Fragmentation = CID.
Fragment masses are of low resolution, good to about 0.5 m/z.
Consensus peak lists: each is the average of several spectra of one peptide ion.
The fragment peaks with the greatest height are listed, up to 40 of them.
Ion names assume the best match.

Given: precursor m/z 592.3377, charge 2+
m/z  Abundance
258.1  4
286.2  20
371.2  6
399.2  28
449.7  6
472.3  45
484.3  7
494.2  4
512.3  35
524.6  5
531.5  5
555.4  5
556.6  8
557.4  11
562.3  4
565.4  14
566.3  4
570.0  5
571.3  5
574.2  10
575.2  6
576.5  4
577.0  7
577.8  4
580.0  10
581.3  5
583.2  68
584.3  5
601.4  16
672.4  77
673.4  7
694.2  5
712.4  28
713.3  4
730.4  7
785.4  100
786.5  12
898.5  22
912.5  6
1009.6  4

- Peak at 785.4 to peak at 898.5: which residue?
  A gap of 113.1 fits leucine or isoleucine (L/I), residue mass 113.1.

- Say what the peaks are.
  472.3 y4; 601.4 y5 +E; 672.4 y6 +A; 785.4 y7 +L; 898.5 y8 +I; 449.7 y8^2; 286.2 b3 +DGL; 399.2 b4 +I; 512.3 b5 +L; 712.4 b7 +AE; 1009.6 b10 +PVT; 494.2 b5-H2O; 565.4 b6-H2O; 371.2 a4; 484.3 a5; 555.4 a6; 583.2 precursor-H2O^2; 566.3 b6-H2O 13C; 673.4 y6 13C; 713.3 b7 13C; 786.5 y7 13C

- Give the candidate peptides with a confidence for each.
  DGLILAEPVTR
ID confidence: 99%

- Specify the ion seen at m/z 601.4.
  At m/z 601.4: y5, corresponding to the last 5 residues (EPVTR), charge 1+.